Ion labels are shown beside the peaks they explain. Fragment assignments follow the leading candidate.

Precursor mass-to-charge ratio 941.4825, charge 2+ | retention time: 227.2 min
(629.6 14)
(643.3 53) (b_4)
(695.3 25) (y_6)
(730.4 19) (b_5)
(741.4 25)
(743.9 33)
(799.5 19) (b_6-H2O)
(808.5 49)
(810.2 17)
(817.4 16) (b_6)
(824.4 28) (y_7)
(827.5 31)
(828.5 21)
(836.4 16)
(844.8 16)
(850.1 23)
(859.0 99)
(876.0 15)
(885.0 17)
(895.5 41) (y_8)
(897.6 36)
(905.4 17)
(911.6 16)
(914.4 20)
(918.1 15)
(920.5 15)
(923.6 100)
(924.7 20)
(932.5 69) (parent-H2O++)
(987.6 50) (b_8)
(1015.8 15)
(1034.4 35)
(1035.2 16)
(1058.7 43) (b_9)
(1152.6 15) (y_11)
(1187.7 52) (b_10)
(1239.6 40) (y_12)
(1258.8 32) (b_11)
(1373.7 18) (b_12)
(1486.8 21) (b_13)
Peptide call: (+229.16)-INSVSSGLAEADLETF, confident
PTMs: a TMT 6/10/11-plex tag on the N-terminus; Theoretical neutral mass: 1880.9570 Da; Bonds covered: 9 of 15; Source protein: Citramalyl-CoA lyase, mitochondrial (Clybl, Q5I0K3); Location: 106-121; Organism: Rattus norvegicus; Observed mass: 1880.950 Da; Specificity: one end was not made by the enzyme; Stretches of unproven order: I1-V4, G7-L8, E14-F16

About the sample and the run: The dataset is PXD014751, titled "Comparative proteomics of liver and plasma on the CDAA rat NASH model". Organism: Rattus norvegicus. Experimental condition: strain: Han Wistar (RjHan:WI); time: 12 weeks on diet; diet: CDAA and CSAA animals mixed in one TMT plex. The digestion used trypsin. The mass spectrometer used was Orbitrap Fusion Lumos, with CID as the fragmentation method. Fragment masses are of low resolution, good to about 0.5 m/z.